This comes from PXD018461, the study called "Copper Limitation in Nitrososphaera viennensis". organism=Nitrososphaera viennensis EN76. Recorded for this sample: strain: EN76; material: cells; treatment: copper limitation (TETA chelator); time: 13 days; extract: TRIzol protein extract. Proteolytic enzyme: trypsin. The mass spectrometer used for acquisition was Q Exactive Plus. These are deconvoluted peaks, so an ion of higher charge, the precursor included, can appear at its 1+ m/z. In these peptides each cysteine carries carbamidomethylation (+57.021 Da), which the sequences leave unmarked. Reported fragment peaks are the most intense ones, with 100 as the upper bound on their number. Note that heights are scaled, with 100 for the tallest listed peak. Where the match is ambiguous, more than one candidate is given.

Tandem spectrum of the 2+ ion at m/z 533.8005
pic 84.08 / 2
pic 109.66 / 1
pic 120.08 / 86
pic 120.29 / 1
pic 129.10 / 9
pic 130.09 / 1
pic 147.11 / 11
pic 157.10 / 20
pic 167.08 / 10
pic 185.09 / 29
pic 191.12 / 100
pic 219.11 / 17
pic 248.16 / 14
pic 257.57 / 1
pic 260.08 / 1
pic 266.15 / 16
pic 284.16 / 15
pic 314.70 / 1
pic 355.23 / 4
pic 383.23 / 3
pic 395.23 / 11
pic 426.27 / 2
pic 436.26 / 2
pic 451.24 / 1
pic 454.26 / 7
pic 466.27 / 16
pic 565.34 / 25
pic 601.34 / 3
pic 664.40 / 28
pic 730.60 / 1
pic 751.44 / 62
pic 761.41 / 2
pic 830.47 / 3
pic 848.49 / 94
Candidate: AFPSVVAFTK - near certain
Modifications: none
Chemical formula: C52H79N11O13
Calculated mass: 1065.5859 Da
Precursor mass error: +0.5 ppm
Intensity explained: 97%
Species: Nitrososphaera viennensis
Measured neutral mass: 1065.586 Da
Fragment annotation: 191.12 a2; 848.49 y8; 120.08 immonium F; 751.44 y7; 185.09 PS internal; 664.40 y6; 565.34 y5; 157.10 PS-CO internal; 219.11 b2; 266.15 PSV-H2O internal; 466.27 y4; 284.16 PSV internal; 248.16 y2; 395.23 y3; 147.11 y1; 167.08 PS-H2O internal; 129.10 y1-H2O; 454.26 PSVVA internal; 383.23 PSVV internal; 601.34 b6; 830.47 y8-H2O; 84.08 immonium K-NH3; 130.09 y1-NH3